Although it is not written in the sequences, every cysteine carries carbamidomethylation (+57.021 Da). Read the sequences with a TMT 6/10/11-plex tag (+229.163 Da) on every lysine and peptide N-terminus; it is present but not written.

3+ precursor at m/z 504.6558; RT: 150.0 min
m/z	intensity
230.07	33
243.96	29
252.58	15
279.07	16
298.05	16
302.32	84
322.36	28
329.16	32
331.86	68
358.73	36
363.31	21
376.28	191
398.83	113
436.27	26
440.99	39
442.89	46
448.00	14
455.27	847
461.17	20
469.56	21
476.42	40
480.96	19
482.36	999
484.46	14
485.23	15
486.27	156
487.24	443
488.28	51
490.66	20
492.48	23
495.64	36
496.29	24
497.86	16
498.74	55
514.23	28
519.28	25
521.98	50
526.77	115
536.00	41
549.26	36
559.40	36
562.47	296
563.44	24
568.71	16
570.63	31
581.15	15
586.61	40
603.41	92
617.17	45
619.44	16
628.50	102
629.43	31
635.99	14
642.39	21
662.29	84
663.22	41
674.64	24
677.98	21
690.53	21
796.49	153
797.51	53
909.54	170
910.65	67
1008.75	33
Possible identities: {"VAEVPALVQK": "99%"}
Modified residues: only the fixed ones
Calculated monoisotopic mass: 1510.9489 Da
Error: -2.2 ppm
Backbone bonds with an ion: 8 of 9
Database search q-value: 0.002
Precursor neutral mass: 1510.946 Da
Order not fixed by the main ion series: A2-E3
Ions assigned:
ion	m/z
y1+	376.28
y3+	603.41
y3++	302.32
y4++	358.73
y6++	442.89
y7++	492.48
b1+	329.16
b4+	628.50
b5++	363.31
b6+	796.49
b6++	398.83
b7+	909.54
b7++	455.27
b8+	1008.75
y2-H2O+	486.27
y2-NH3+	487.24
y2-NH3+ 13C	488.28
b4+ 13C	629.43
b6+ 13C	797.51
b7+ 13C	910.65

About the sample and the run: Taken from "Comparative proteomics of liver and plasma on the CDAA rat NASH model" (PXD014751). Species of origin: Rattus norvegicus. Digested with trypsin. Note that the data were acquired on Orbitrap Fusion Lumos with CID fragmentation. Fragment m/z values are accurate only to about 0.5.